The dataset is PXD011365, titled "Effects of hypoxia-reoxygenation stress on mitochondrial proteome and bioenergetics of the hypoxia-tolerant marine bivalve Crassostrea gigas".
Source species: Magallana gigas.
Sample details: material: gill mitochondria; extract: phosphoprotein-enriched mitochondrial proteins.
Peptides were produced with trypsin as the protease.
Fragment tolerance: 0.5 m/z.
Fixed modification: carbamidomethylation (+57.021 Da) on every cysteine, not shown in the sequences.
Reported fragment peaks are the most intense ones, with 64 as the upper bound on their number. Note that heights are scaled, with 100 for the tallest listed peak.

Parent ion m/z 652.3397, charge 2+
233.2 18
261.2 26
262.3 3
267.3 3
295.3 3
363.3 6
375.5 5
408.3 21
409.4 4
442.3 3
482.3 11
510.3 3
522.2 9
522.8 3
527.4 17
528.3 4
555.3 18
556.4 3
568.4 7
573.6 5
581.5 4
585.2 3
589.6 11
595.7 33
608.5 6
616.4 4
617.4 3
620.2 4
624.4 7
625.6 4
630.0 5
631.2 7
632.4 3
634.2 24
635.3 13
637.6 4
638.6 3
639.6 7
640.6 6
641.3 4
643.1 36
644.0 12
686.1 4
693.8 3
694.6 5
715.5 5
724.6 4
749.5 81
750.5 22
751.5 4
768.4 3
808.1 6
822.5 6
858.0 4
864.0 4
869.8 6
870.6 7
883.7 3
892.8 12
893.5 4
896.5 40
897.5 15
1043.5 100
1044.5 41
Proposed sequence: LFFFPGIYGDK
Match probability: 0.99
Modified residues: none
Theoretical neutral mass: 1302.6649 Da
Mass error: -0.0 ppm
Cleavages seen: 5 of 10
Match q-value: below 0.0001
Neutral mass: 1302.665 Da
Fragment matches:
  233.2 a2
  261.2 b2
  408.3 b3
  409.4 b3 13C
  482.3 y4
  522.2 y9(2+)
  527.4 a4
  555.3 b4
  556.4 b4 13C
  595.7 y10(2+)
  624.4 a5
  643.1 precursor-18(2+)
  749.5 y7
  750.5 y7 13C
  822.5 b7
  896.5 y8
  897.5 y8 13C
  1043.5 y9
  1044.5 y9 13C